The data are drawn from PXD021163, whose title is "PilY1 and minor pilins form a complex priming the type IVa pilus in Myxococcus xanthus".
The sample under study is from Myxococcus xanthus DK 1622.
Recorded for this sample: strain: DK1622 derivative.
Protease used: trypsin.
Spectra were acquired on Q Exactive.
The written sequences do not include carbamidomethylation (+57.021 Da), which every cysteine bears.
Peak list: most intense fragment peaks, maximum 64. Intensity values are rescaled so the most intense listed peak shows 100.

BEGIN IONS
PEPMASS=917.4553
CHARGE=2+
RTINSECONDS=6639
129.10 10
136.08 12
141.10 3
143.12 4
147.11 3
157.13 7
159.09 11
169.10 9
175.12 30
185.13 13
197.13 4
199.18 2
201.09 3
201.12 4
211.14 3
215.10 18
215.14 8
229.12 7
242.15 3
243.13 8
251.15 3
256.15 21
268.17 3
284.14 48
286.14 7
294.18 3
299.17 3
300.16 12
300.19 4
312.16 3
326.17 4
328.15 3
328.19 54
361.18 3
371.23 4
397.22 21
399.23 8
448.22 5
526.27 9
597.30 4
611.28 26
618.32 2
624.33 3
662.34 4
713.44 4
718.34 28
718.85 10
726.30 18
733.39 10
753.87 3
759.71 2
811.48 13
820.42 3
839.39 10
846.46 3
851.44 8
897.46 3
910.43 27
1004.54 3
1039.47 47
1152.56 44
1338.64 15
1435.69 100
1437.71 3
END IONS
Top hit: VDLAPWLEALDYSADR
ID confidence: 50%
Next best: VDLAPWLEAIDYSADR (confidence 50%)
Neutral mass: 1832.896 Da
Peak assignments (top candidate): 1435.69 y12, 328.19 b3, 284.14 internal PW, 1039.47 y9, 1152.56 y10, 175.12 y1, 718.34 y12++, 910.43 y8, 611.28 y5, 256.15 internal PW-CO, 397.22 internal PWL, 215.10 b2, 726.30 y6, 1338.64 y11, 185.13 internal LA, 136.08 Imm-Y, 300.16 internal DLA, 159.09 Imm-W, 839.39 y7, 169.10 internal AP, 526.27 internal PWLE, 399.23 b4, 243.13 internal LE, 215.14 internal LE-CO, 157.13 internal LA-CO, 229.12 internal DL, 448.22 y4, 300.19 a3, 371.23 a4, 597.30 internal PWLEA, 201.12 internal DL-CO, 361.18 y3, 753.87 y13++, 201.09 internal EA, 141.10 internal AP-CO